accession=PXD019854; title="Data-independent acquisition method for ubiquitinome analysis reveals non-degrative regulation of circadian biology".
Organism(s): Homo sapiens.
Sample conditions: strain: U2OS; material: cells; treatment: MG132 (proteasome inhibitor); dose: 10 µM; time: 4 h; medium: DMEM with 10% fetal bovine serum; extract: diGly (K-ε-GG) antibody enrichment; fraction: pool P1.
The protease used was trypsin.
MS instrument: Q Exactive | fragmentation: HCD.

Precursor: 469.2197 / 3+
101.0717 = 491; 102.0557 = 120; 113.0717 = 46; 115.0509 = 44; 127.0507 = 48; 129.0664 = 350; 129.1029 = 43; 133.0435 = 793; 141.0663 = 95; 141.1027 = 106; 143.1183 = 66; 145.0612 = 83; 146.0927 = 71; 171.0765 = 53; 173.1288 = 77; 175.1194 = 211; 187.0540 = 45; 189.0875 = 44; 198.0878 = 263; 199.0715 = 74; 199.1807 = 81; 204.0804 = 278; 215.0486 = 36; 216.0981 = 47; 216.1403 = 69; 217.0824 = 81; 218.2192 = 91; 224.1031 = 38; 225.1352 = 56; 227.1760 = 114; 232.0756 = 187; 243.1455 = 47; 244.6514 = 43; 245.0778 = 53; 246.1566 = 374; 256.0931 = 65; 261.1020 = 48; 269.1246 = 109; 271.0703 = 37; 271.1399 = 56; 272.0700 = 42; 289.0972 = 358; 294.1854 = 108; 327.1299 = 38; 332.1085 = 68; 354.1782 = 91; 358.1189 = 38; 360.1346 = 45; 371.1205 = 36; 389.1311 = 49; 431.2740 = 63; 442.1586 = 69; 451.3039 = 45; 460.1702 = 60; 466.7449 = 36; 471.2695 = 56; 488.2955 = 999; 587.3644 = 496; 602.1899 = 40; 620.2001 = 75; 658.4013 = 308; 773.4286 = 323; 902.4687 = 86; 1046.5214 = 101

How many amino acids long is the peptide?
It contains 13 residues.

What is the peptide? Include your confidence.
  GAC[Carbamidomethyl]AGSEDAVK[GG]AR	99%

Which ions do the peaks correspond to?
* 101.0717 = a2
* 102.0557 = E immonium
* 127.0507 = internal GS-H2O
* 129.0664 = b2
* 133.0435 = C(cam) immonium
* 145.0612 = internal GS
* 175.1194 = y1
* 189.0875 = internal SE-CO
* 198.0878 = internal AGS-H2O
* 199.0715 = internal SE-H2O
* 204.0804 = internal AC[Carbamidomethyl]-CO
* 216.0981 = internal AGS
* 217.0824 = internal SE
* 232.0756 = internal AC[Carbamidomethyl]
* 244.6514 = y3++
* 245.0778 = internal ED
* 246.1566 = y2
* 261.1020 = a3
* 289.0972 = b3
* 294.1854 = y4++
* 332.1085 = internal SED
* 360.1346 = b4
* 389.1311 = internal GSED
* 471.2695 = y3-NH3
* 488.2955 = y3
* 587.3644 = y4
* 658.4013 = y5
* 773.4286 = y6
* 902.4687 = y7
* 1046.5214 = y9

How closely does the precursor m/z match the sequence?
Using the theoretical m/z of 469.2211, one obtains an error of -3.1 ppm.